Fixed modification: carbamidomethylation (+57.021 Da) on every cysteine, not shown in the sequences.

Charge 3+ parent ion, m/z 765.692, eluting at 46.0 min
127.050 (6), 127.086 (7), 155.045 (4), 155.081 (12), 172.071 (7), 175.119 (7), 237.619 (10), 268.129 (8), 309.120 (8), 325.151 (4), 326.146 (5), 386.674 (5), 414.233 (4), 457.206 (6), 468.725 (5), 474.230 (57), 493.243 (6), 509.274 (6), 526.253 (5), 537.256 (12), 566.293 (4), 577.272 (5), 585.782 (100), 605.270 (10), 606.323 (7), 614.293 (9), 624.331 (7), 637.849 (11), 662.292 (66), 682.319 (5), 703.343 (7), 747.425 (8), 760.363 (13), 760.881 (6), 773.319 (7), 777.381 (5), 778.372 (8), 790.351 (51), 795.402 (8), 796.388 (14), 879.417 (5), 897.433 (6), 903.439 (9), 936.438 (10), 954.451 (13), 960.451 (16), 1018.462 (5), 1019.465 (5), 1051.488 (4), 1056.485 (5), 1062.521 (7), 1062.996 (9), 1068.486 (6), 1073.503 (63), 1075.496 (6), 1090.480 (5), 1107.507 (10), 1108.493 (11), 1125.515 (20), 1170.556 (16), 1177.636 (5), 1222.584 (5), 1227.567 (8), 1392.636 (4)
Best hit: GNPGPTGTIGDTGPP(ox)GLQGMP(ox)GER
Confidence in the match: moderate
Precursor neutral mass: 2294.054 Da
What each peak is: 175.119 is y1, 474.230 is y4, 237.619 is y4 2+, 605.270 is y5, 662.292 is y6, 790.351 is y7, 903.439 is y8, 960.451 is y9, 1073.503 is y10, 537.256 is y10 2+, 1170.556 is y11, 585.782 is y11 2+, 1227.567 is y12, 614.293 is y12 2+, 172.071 is b2, 326.146 is b4, 682.319 is b8, 795.402 is b9, 1068.486 is b12, 1125.515 is b13, 1392.636 is b16, 457.206 is y4-NH3, 773.319 is y7-NH3, 386.674 is y7-H2O 2+, 1056.485 is y10-NH3, 577.272 is y11-NH3 2+, 155.045 is b2-NH3, 309.120 is b4-NH3, 777.381 is b9-H2O, 778.372 is b9-NH3, 1107.507 is b13-H2O, 1108.493 is b13-NH3, 127.086 is internal-PG-CO, 155.081 is internal-PG, 268.129 is internal-GPP(ox), 325.151 is internal-GPP(ox)G, 509.274 is internal-PP(ox)GLQ, 566.293 is internal-PP(ox)GLQG

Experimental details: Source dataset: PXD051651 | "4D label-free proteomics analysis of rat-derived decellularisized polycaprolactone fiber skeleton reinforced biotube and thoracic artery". This sample is of Rattus norvegicus origin. Experimental condition: material: decellularized polycaprolactone fiber reinforced biotube. Proteolysis: trypsin. Acquired on Orbitrap Fusion with HCD.